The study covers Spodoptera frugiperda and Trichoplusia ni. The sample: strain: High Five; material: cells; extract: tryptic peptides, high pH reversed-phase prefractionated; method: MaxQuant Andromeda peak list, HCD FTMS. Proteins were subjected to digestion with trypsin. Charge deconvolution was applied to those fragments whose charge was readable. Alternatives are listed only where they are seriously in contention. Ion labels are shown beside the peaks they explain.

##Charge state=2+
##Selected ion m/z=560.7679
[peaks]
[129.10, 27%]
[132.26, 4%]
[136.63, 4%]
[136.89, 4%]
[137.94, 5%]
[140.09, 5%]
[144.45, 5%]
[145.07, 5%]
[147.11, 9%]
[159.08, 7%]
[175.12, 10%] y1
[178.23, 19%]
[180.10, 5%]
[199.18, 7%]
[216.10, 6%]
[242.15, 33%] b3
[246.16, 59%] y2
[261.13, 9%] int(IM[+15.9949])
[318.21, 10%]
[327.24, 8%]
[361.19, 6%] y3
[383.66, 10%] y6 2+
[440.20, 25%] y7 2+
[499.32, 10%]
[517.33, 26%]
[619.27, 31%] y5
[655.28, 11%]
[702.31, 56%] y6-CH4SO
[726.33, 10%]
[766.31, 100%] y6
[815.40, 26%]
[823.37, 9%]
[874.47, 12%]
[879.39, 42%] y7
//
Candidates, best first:
1. AGLIM[+15.9949]EEDAR | 0.99
Modifications: oxidation on M5; Molecular formula: C45H77N13O18S; Mass error: -1.6 ppm; Matched intensity: 62%